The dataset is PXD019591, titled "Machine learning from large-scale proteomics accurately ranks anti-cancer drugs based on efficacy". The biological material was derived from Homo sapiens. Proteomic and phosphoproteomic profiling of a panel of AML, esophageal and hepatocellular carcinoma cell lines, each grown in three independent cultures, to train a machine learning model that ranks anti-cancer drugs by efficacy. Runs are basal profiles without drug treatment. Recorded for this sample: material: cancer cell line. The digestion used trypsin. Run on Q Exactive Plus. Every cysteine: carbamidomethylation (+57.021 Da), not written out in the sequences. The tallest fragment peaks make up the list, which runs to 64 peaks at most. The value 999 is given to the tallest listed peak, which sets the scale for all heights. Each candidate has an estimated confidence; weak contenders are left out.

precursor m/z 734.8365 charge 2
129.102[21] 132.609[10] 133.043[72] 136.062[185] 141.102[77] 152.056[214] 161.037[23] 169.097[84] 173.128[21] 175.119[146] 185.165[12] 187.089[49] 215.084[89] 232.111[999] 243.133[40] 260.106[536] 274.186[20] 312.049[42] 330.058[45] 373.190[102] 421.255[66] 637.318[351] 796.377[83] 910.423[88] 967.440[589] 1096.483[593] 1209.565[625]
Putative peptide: CVIEGNNCTFVR - very high
Modified residues: only the fixed ones | Formula: C60H97N19O20S2 | Calculated monoisotopic mass: 1467.6599 Da | Error: -1.0 ppm | Matched intensity: 76% | Bond coverage: 8 of 11 | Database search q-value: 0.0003 | From protein: Poly(A) RNA polymerase, mitochondrial (MTPAP, Q9NVV4) | Location: 412-423 | Precursor neutral mass: 1467.658 Da | Order not shown by the fragments: C1-V2, N7-T9
Assigned peaks:
y1: 175.119
y2: 274.186
y3: 421.255
y6: 796.377
y7: 910.423
y8: 967.440
y9: 1096.483
y10: 1209.565
b2: 260.106
b3: 373.190
a1: 133.043
a2: 232.111
int. IE: 243.133